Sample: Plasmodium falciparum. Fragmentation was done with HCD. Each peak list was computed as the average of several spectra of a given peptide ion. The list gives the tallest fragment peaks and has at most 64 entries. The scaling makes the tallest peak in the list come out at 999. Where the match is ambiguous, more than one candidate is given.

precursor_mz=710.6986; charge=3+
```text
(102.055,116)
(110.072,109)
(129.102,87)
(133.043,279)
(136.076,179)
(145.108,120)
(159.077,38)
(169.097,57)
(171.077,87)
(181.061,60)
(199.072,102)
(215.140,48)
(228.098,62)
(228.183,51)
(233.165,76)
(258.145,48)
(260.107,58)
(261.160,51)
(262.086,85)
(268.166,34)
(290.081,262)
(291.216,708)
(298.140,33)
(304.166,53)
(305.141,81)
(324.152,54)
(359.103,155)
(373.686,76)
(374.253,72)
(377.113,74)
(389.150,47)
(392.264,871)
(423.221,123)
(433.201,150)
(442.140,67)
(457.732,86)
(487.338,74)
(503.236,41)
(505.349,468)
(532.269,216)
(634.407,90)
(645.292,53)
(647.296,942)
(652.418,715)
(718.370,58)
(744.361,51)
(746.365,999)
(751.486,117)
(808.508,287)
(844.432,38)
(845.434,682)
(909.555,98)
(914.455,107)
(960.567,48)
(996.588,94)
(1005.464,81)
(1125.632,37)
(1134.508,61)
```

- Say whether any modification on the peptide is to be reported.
  Yes. Reportable: an iTRAQ 4-plex tag on the N-terminus, carbamidomethylation on C1, carbamidomethylation on C7 and an iTRAQ 4-plex tag on K16.

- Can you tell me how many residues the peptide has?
  The peptide has 16 residues.

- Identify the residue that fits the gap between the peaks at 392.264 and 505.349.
  A residue mass of 113.084, that of leucine or isoleucine (L/I), matches the observed gap of 113.085.

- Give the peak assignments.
  y1 +K[iTRAQ4plex] 291.22
y2 +T 392.26
y3 +L 505.35
y4 +F 652.42
y5 +V 751.49
y6 +G 808.51
y7 +T 909.56
y8 +S 996.59
y9 +E 1125.63
b1 +[iTRAQ4plex]-C[Carbamidomethyl] 305.14
b2 +Q 433.20
b3 +V 532.27
b4 +D 647.30
b5 +V 746.37
b6 +V 845.43
b7 +C[Carbamidomethyl] 1005.46
b8 +E 1134.51
y2-H2O 374.25
y3-H2O 487.34
y4-H2O 634.41
a5 718.37
internal-TG 159.08
internal-LT 215.14
internal-FL-CO 233.17
internal-TGV 258.15
internal-VC[Carbamidomethyl] 260.11
internal-FL 261.16
internal-C[Carbamidomethyl]E-CO 262.09
internal-C[Carbamidomethyl]E 290.08
internal-GVF 304.17
internal-C[Carbamidomethyl]ES-H2O 359.10
internal-C[Carbamidomethyl]ES 377.11
internal-VC[Carbamidomethyl]E 389.15
imm E 102.06
imm C(cam) 133.04
intact tag 145.11

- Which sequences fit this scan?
  1) [iTRAQ4plex]-C[Carbamidomethyl]QVDVVC[Carbamidomethyl]ESTGVFLTK[iTRAQ4plex] (prob. 99%)